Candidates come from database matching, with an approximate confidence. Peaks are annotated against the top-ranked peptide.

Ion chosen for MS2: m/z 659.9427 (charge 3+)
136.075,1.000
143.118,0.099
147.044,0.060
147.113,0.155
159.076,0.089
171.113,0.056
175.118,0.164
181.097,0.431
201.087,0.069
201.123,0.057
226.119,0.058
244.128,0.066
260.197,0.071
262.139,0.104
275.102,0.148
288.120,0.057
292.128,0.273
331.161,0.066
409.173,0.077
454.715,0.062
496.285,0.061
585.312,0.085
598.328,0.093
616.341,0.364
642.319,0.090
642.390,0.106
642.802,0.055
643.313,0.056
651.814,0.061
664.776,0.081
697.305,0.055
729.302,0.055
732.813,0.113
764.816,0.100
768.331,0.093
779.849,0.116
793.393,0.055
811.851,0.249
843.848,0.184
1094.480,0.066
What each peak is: 147.113 y1, 262.139 y2, 409.173 y3, 793.393 y6, 454.715 y7++, 1094.480 y9, 664.776 y11++, 729.302 y12++, 764.816 y13++, 843.848 y15++, 292.128 b2, 244.128 y2-H2O, 732.813 y13-CH4SO++, 811.851 y15-CH4SO++, 275.102 b2-NH3, 159.076 internal SA, 201.087 internal AE, 288.120 internal AES, 136.075 imm. Y
Peptide: YQSAAESM(ox)ADDREVM(ox)DK
How sure: confident
PTMs: oxidation on M8 and oxidation on M15 | Elemental formula: C78H124N22O34S2 | Calculated mass: 1976.8092 Da | Intensity explained: 57% | Bond coverage: 10 of 16 | Order not fixed by the main ion series: Y1-Q2, S3-A4, S7-M8, A9-D10, R12-V14

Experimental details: Digestion of the proteins employed trypsin. Instrument and fragmentation method: Q Exactive Plus, HCD.